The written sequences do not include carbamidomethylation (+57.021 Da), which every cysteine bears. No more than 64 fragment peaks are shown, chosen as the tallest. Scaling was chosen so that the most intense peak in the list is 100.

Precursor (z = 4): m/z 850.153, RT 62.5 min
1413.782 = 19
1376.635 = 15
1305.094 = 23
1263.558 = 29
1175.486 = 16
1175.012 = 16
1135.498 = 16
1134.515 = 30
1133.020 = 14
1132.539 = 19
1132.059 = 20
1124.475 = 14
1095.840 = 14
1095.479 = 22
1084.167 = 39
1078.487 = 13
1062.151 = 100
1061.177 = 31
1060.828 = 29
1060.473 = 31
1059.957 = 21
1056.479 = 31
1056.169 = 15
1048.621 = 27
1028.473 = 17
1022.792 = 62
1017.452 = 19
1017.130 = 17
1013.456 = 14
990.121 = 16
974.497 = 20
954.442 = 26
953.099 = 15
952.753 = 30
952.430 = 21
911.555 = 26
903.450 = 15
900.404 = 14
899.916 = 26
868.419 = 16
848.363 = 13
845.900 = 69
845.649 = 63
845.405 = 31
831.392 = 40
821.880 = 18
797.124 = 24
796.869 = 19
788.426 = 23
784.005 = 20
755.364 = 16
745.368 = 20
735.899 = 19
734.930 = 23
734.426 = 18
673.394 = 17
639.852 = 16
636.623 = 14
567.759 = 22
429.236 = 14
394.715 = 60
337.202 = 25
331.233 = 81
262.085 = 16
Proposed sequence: LVTDLTK[+42.0106]VHTECCHGDLLECADDRADLAK 0.70; alternatively [+42.0106]-LVTDLTKVHTECCHGDLLECADDRADLAK 0.15; alternatively other 0.15
The peaks do not settle the modification site.
Identified fragments, taking the likeliest candidate:
* 331.233 = y3
* 337.202 = y6^2
* 394.715 = y7^2
* 429.236 = b4
* 567.759 = y10^2
* 673.394 = y6
* 745.368 = y13^2
* 755.364 = b19^3
* 788.426 = y7
* 821.880 = y28^4
* 831.392 = y15^2
* 845.649 = parent-H2O^4
* 845.900 = parent-NH3^4
* 899.916 = y16^2
* 903.450 = y8
* 952.753 = y24^3
* 974.497 = y9
* 1059.957 = y18^2
* 1060.828 = b27^3
* 1124.475 = y19^2
* 1132.539 = b19^2
* 1134.515 = y10
* 1175.012 = y20^2
* 1263.558 = y11
* 1376.635 = y12

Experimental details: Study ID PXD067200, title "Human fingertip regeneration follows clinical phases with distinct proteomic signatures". The sample material stems from Homo sapiens. Digestion was done with trypsin. Instrument used: Q Exactive HF.